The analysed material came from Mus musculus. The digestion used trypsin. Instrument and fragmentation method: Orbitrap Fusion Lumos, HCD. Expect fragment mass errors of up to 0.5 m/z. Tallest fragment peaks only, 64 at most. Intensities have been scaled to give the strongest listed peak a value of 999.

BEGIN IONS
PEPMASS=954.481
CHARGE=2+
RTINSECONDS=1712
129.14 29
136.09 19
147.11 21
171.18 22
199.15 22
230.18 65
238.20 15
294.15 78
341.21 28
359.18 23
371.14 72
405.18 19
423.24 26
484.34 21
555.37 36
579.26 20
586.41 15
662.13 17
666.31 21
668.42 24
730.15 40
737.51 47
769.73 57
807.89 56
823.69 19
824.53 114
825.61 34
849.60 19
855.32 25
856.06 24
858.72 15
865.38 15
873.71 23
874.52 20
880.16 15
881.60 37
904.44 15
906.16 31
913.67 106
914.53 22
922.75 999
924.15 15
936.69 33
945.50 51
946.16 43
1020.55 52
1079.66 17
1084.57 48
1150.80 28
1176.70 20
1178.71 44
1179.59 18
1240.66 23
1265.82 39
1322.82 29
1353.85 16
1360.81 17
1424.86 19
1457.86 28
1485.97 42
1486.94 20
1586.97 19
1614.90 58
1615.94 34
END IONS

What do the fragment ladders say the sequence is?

The neutral mass calculated from the precursor m/z 954.481 and charge 2+ is 1906.947 Da.

y ladder, read from the C-terminal end, beginning with water plus a proton (19.018):
y1 147.11: +128.09 = K/Q
y2 294.15: +147.04 = a mass that would fit F, or M(+15.99)
y3 423.24: +129.09 = E
y4 586.41: +163.17 = Y
y 1084.57: +498.16 = unidentified residues
y 1240.66: +156.09 = R
The last y ion falls 667.29 short of MH+, which corresponds to unidentified residues

The b series goes from the N-terminus, and its starting value is a proton (1.007):
b2 199.15: +198.14 = a gap that may be P + T, or V + V (this step gives no order)
b4 371.14: +171.99 = a gap that may be A + T, or D + G (this step gives no order)
b5 484.34: +113.20 = L/I
b6 555.37: +71.03 = A
b7 668.42: +113.05 = L/I
b8 824.53: +156.11 = R
b 1079.66: +255.13 = a gap that may be R + V (this step gives no order)
b 1178.71: +99.05 = V
b 1265.82: +87.11 = S
b 1322.82: +57.00 = G
b 1485.97: +163.15 = Y
b 1614.90: +128.93 = E
Last b ion to whole peptide (MH+, less water): 275.04 = a gap that may be F + K/Q, or K/Q + M(+15.99) (this step gives no order)

Combined: [198.14 Da][171.99 Da]LALR[255.13 Da]VSGYE[147.04 Da](K/Q). These steps give only the mass of each gap. Leu and Ile weigh the same, so both are written L.

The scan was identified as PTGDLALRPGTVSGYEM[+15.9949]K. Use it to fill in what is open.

PT weighs 198.100, for the gap of 198.14.
GD weighs 172.048, for the gap of 171.99.
PGT weighs 255.122, for the gap of 255.13.
M[+15.9949] weighs 147.035, for the gap of 147.04.
The whole peptide comes to 1906.946 Da, against 1906.947 measured.

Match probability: 0.99
Labelled peaks:
- 129.14: y1-H2O
- 147.11: y1
- 171.18: a2
- 199.15: b2
- 238.20: b3-H2O
- 294.15: y2
- 371.14: b4
- 423.24: y3
- 484.34: b5
- 555.37: b6
- 586.41: y4
- 668.42: b7
- 824.53: b8
- 825.61: b8 isotope
- 906.16: y17 2+
- 945.50: precursor-H2O 2+
- 1079.66: b11
- 1084.57: y10
- 1150.80: a12
- 1178.71: b12
- 1179.59: b12 isotope
- 1240.66: y11
- 1265.82: b13
- 1322.82: b14
- 1457.86: a15
- 1485.97: b15
- 1486.94: b15 isotope
- 1614.90: b16
- 1615.94: b16 isotope